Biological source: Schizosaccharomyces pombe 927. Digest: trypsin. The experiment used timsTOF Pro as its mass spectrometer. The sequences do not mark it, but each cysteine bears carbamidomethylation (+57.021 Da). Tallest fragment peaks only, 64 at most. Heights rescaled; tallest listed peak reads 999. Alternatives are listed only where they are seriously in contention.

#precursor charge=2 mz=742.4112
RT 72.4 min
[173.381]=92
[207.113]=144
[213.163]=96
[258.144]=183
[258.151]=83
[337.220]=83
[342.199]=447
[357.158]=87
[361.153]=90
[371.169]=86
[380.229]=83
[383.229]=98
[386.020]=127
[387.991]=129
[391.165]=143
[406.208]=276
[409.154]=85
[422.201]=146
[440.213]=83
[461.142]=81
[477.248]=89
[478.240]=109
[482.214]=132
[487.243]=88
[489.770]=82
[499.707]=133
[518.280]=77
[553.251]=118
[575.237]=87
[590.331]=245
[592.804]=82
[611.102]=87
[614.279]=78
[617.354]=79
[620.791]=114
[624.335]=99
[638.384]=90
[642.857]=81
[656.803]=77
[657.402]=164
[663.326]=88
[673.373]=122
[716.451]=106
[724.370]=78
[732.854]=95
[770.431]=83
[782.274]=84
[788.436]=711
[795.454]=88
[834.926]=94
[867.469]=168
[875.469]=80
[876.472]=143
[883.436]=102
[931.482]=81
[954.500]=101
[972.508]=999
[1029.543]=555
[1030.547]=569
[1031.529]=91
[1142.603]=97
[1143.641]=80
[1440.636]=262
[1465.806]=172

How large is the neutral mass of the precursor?
The calculation (m/z − 1.00728) × 2 returns 1482.808 Da.

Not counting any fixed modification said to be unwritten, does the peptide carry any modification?
No, none to report.

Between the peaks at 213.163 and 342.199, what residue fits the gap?
A gap of 129.036 fits glutamate (E), residue mass 129.043.

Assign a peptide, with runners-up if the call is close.
IVEIGPSPTLAGMAK, confident

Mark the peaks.
972.508: y10
788.436: y8
1030.547: y11 isotope
1029.543: y11
342.199: b3
406.208: y4
590.331: y6
876.472: b9-18
673.373: y7-18
954.500: y10-18
383.229: internal-PTLA
1142.603: y12
213.163: b2
477.248: y5
770.431: y8-18
875.469: y9

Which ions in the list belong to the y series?
y4, y5, y6, y8, y9, y10, y11 and y12.

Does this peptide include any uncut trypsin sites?
No, none.

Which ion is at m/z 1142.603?
Assignment for m/z 1142.603: y12, i.e. the last 12 residues (IGPSPTLAGMAK), charge 1+.